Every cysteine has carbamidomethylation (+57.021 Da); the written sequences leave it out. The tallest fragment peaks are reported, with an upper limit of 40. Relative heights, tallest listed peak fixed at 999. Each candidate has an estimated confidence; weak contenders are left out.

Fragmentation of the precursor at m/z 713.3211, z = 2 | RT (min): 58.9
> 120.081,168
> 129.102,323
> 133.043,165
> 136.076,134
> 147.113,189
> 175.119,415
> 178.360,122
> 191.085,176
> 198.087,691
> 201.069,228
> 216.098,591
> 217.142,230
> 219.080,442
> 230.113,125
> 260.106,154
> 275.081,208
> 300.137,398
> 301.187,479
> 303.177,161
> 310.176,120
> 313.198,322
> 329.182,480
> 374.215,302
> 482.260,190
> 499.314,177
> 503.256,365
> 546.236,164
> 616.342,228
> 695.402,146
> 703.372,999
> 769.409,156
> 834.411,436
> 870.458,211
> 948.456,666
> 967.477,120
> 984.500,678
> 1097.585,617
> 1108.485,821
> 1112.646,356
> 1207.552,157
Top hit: MSVCNMSIEAGAR
Match probability: 0.99
Also possible: none
Modifications: only the fixed ones | Precursor mass error: +4.6 ppm | Measured neutral mass: 1424.628 Da | Stretches of unproven order: M1-S2, G11-A12
Peak annotations:
> 120.081,168 "unknown"
> 129.102,323 "unknown"
> 133.043,165 "imm(C(cam))"
> 136.076,134 "unknown"
> 147.113,189 "unknown"
> 175.119,415 "y1"
> 178.360,122 "unknown"
> 191.085,176 "a2"
> 198.087,691 "unknown"
> 201.069,228 "b2-H2O"
> 216.098,591 "unknown"
> 217.142,230 "unknown"
> 219.080,442 "b2"
> 230.113,125 "unknown"
> 260.106,154 "int. VC"
> 275.081,208 "int. CN"
> 300.137,398 "b3-H2O"
> 301.187,479 "unknown"
> 303.177,161 "y3"
> 310.176,120 "unknown"
> 313.198,322 "unknown"
> 329.182,480 "unknown"
> 374.215,302 "y4"
> 482.260,190 "unknown"
> 499.314,177 "unknown"
> 503.256,365 "y5"
> 546.236,164 "y10-NH3²⁺"
> 616.342,228 "y6"
> 695.402,146 "unknown"
> 703.372,999 "y7"
> 769.409,156 "unknown"
> 834.411,436 "y8"
> 870.458,211 "unknown"
> 948.456,666 "y9"
> 967.477,120 "unknown"
> 984.500,678 "unknown"
> 1097.585,617 "unknown"
> 1108.485,821 "y10"
> 1112.646,356 "unknown"
> 1207.552,157 "y11"
Another precursor seems to contribute: GSAIINTTSVTAYK, 2+, precursor 713.38. Ions: 147.113 = y1; 216.098 = b3; 310.176 = y2; 329.182 = b4; 482.260 = y4; 769.409 = y7; 870.458 = y8; 984.500 = y9; 1097.585 = y10

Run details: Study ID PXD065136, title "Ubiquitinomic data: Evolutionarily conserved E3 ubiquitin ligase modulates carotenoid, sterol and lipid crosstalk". Taxonomy: Phaffia rhodozyma. Sample conditions: strain: CBS 6938; material: cells; time: 12 h culture; extract: K-ε-GG ubiquitin remnant peptide enrichment. Proteins were proteolysed with trypsin. Instrument = Q Exactive HF-X; fragmentation = HCD.